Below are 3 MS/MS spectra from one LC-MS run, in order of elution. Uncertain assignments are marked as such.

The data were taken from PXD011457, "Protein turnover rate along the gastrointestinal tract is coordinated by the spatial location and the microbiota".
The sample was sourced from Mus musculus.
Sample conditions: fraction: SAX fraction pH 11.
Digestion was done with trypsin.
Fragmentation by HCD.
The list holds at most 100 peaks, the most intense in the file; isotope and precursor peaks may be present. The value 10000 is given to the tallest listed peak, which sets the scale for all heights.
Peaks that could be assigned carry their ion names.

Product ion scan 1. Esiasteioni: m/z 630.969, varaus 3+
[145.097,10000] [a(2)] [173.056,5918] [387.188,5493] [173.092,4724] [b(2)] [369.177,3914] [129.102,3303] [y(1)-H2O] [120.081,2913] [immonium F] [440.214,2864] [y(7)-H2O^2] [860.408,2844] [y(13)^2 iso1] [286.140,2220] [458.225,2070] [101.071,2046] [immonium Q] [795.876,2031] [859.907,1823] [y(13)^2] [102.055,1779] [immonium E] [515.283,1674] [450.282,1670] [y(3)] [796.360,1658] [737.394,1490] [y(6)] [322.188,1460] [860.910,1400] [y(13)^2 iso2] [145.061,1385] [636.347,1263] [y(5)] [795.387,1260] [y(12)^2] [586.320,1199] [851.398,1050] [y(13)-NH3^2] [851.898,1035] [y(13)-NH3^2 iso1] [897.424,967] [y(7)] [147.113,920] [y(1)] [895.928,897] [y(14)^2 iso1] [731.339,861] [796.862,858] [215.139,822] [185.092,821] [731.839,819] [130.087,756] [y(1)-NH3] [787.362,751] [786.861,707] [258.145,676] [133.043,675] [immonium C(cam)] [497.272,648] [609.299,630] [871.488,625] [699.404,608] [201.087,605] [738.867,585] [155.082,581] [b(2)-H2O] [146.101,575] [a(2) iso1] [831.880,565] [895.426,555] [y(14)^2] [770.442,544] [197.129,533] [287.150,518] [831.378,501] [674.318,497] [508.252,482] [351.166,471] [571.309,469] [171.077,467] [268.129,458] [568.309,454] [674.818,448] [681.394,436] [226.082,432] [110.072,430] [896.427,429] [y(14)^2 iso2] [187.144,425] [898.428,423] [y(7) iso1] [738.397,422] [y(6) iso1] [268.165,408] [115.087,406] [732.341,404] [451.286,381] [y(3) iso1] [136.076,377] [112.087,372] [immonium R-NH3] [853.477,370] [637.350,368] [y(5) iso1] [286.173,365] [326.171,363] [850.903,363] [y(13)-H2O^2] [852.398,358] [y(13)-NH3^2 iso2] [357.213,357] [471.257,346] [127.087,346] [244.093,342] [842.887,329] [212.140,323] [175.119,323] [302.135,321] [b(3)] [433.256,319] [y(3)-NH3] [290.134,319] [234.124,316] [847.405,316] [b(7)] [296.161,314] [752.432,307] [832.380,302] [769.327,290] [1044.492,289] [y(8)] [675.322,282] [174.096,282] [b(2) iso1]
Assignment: TAENFRQFC[+57.0215]TGEFRK
How sure: secure
Could also be: none close
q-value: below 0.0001; Precursor neutral mass: 1889.885 Da

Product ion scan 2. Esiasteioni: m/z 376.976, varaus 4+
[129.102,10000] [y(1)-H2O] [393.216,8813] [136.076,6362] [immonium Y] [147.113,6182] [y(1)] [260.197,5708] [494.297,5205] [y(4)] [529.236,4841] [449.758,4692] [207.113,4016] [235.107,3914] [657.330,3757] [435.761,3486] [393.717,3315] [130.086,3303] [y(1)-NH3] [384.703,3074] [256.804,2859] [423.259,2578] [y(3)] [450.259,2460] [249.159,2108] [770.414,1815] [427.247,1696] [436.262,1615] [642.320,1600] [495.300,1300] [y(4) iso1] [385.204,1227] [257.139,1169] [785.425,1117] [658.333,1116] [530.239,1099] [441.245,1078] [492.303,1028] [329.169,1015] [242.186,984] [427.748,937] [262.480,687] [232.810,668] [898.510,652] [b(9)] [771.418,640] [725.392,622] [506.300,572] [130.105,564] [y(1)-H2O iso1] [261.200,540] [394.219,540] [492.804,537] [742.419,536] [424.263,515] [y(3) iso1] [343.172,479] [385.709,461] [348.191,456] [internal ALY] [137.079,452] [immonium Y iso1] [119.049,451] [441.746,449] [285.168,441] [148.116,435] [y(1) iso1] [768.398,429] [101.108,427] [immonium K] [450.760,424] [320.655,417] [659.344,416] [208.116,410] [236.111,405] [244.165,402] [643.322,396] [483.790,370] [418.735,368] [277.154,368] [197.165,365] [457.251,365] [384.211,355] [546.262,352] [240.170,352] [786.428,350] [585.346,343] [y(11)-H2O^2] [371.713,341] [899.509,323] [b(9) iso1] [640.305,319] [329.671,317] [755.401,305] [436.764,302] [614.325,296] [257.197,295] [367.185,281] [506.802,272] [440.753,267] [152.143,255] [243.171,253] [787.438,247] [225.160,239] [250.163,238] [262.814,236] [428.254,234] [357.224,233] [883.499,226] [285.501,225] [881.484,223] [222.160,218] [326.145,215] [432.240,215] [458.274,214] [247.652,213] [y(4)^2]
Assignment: VFAALIPGELALYK
How sure: uncertain
Could also be: VFAALIPGELAYLK - outside chance
The order of two neighbouring residues is in doubt.
Precursor neutral mass: 1503.875 Da

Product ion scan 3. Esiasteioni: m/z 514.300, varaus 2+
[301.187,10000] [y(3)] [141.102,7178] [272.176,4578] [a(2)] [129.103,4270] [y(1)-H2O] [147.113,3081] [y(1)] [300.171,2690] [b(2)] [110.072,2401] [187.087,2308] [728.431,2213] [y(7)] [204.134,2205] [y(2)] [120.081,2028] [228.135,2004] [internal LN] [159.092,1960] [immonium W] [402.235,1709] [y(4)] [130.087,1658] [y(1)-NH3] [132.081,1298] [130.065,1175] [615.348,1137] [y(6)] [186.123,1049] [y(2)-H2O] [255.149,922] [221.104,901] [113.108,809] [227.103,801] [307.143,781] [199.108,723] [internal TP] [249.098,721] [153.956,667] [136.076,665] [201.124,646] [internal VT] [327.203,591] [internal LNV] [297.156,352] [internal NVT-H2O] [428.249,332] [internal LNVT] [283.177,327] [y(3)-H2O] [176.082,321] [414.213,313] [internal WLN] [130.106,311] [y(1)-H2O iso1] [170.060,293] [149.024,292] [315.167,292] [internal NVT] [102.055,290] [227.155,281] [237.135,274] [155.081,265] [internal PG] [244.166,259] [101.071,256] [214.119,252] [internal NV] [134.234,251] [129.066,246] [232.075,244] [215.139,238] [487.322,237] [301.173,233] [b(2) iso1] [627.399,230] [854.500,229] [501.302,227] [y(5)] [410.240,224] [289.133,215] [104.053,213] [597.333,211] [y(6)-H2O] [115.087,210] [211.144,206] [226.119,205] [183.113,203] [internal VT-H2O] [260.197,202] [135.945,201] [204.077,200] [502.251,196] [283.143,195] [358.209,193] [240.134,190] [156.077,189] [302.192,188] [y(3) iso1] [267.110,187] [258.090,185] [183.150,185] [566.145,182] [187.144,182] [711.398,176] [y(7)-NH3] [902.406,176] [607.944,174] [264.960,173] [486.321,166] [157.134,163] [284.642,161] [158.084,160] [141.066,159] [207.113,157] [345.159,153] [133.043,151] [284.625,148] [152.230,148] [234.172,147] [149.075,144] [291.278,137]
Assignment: LWLNVTPGK
How sure: secure
Could also be: none close
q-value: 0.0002; Taxon: Mus musculus; Precursor neutral mass: 1026.585 Da